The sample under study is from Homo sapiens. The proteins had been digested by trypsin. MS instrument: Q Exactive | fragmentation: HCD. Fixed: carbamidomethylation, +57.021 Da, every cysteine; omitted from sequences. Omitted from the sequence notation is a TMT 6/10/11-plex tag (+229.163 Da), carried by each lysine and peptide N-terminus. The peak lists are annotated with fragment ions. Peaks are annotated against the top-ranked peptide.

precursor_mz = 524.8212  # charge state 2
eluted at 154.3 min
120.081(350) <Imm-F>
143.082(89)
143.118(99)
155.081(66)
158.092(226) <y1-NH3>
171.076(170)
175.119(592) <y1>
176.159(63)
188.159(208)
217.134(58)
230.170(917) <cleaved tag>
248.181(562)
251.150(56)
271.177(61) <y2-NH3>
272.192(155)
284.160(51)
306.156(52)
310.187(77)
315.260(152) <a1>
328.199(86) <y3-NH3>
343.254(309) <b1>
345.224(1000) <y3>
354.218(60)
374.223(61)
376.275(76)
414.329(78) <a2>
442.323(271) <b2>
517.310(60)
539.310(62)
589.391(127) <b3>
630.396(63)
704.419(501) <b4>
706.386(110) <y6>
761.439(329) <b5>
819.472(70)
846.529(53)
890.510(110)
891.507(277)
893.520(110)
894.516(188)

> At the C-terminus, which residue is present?
Residue: arginine (R).

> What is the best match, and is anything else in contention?
LVFDGLR
Match confidence: near certain, 99%
Could also be: -

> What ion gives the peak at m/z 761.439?
m/z 761.439 is b5: the first 5 residues (LVFDG), charge 1+.

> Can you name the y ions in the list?
y1, y3 and y6.

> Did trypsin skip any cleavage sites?
Missed sites: 0.

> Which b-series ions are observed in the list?
b1, b2, b3, b4 and b5.